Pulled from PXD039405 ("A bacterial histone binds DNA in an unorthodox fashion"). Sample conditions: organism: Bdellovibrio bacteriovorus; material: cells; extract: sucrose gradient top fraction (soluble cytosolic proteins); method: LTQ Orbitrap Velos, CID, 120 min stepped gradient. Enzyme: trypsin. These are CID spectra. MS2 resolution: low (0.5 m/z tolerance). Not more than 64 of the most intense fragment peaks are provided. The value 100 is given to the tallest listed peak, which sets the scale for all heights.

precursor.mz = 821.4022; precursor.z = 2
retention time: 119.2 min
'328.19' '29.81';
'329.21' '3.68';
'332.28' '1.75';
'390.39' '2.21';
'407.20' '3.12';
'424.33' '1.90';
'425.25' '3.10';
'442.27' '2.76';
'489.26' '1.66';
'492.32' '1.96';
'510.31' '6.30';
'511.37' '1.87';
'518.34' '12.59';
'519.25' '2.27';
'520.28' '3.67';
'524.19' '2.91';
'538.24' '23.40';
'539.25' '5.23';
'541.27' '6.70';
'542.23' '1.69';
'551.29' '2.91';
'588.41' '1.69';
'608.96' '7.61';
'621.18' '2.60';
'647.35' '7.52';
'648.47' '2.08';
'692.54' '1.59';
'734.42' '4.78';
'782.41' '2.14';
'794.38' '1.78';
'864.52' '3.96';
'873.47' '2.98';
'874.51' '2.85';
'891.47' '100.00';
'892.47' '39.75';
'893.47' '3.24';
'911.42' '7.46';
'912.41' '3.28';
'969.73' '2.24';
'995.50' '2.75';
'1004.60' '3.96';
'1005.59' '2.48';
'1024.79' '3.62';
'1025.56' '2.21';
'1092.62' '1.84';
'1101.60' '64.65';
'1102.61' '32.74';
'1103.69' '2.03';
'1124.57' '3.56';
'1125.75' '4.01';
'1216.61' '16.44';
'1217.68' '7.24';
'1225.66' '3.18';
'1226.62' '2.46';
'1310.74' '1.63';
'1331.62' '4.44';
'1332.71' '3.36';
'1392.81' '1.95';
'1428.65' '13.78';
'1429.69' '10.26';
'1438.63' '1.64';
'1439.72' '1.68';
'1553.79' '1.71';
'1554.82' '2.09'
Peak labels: y3+ +QGK 332.28; y4+ +W 518.34; y5+ +E 647.35; y6+ +F 794.38; y7+ +P 891.47; y8+ +L 1004.60; y9+ +P 1101.60; y9++ 551.29; y10+ +D 1216.61; y10++ 608.96; y11+ +D 1331.62; y12+ +P 1428.65; b5+ 541.27; b9+ 995.50; b10+ +E 1124.57; b12+ +WQ 1438.63; y7-H2O+ 873.47; b5-NH3+ 524.19; b6-NH3+ 621.18; b7-NH3+ 734.42; y4+ M+1 519.25; b5+ M+1 542.23; y5+ M+1 648.47; y7+ M+1 892.47; y8+ M+1 1005.59; y9+ M+1 1102.61; y10+ M+1 1217.68; y11+ M+1 1332.71; y12+ M+1 1429.69; b12+ M+1 1439.72
Sequences that fit:
#1 VNPDDPLPFEWQGK, probability 0.99
Molecular formula: C76H108N18O23
Monoisotopic mass: 1640.7835 Da
Bond coverage: 11 of 13
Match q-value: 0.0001
Observed mass: 1640.790 Da
Order taken from the database: V1-N2, G13-K14